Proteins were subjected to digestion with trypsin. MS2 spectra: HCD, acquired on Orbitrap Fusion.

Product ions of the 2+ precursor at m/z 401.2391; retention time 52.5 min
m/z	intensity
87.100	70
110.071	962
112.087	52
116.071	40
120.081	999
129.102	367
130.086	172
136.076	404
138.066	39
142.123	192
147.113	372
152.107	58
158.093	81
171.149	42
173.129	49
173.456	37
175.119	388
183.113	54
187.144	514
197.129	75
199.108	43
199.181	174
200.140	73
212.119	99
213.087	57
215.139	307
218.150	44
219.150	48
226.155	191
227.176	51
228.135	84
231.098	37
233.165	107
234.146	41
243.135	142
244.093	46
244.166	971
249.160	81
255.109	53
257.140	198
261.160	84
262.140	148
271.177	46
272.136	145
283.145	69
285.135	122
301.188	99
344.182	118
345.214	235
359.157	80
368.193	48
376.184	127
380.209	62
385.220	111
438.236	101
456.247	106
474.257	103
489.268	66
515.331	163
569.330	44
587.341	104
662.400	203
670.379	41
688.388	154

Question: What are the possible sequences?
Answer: ITIETPK
How sure: 99%

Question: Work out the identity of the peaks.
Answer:
| m/z | ion |
|---|---|
| 147.113 | y(1) |
| 244.166 | y(2) |
| 345.214 | y(3) |
| 474.257 | y(4) |
| 587.341 | y(5) |
| 688.388 | y(6) |
| 215.139 | b(2) |
| 129.102 | y(1)-H2O |
| 130.086 | y(1)-NH3 |
| 226.155 | y(2)-H2O |
| 456.247 | y(4)-H2O |
| 569.330 | y(5)-H2O |
| 670.379 | y(6)-H2O |
| 197.129 | b(2)-H2O |
| 187.144 | a(2) |
| 344.182 | internal TIE |

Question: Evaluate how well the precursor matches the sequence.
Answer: The expected m/z is 401.2395, making the error -0.9 ppm.

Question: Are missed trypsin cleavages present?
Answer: None.